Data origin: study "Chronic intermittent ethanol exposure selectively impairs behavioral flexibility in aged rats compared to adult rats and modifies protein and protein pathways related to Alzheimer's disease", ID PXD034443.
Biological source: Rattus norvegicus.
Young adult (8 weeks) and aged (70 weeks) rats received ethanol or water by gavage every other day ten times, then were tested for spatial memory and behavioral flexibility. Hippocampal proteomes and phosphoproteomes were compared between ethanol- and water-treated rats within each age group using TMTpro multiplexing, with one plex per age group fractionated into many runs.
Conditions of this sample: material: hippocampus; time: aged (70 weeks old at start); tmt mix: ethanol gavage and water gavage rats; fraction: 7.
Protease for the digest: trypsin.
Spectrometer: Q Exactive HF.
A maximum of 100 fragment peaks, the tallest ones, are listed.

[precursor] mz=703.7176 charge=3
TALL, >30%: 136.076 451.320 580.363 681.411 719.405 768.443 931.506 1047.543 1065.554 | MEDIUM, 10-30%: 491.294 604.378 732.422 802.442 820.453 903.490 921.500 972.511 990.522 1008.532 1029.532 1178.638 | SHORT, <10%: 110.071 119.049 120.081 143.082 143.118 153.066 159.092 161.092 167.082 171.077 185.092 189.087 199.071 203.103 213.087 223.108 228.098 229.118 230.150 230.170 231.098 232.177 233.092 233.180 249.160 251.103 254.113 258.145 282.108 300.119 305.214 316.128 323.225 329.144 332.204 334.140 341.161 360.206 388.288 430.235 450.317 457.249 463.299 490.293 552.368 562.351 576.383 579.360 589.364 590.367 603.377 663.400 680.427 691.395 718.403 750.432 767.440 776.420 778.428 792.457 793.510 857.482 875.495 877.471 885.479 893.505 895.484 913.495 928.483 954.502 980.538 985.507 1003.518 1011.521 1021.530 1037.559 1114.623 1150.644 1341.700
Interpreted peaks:
m/z 451.320: y1
m/z 580.363: y2
m/z 681.411: y3
m/z 768.443: y4
m/z 931.506: y5
m/z 491.294: b1
m/z 604.378: b2
m/z 719.405: b3
m/z 820.453: b4
m/z 921.500: b5
m/z 1008.532: b6
m/z 1065.554: b7
m/z 1178.638: b8
m/z 1341.700: b9
m/z 562.351: y2-18
m/z 663.400: y3-18
m/z 332.204: y3-18^2
m/z 750.432: y4-18
m/z 913.495: y5-18
m/z 457.249: y5-18^2
m/z 802.442: b4-18
m/z 903.490: b5-18
m/z 990.522: b6-18
m/z 1047.543: b7-18
m/z 463.299: a1
m/z 576.383: a2
m/z 792.457: a4
m/z 893.505: a5
m/z 980.538: a6
m/z 1037.559: a7
m/z 1150.644: a8
m/z 161.092: internal-TS-28
m/z 171.077: internal-TS-18
m/z 185.092: internal-TT-18
m/z 189.087: internal-TS
m/z 203.103: internal-TT
m/z 213.087: internal-TE-18
m/z 223.108: internal-YS-28
m/z 229.118: internal-ID
m/z 231.098: internal-TE
m/z 233.092: internal-YS-18
m/z 251.103: internal-YS
m/z 258.145: internal-SGI
m/z 136.076: imm(Y)
m/z 159.092: imm(W)
m/z 305.214: whole tag
Ranking:
1) (tmtpro)-WIDTTSGIYSTEK(tmtpro) - 0.99
Elemental formula: C83[13C]14H151N17[15N]4O30
Calculated mass: 2108.1287 Da
Mass error: +1.1 ppm
Neutral mass: 2108.131 Da
Order taken from the database: none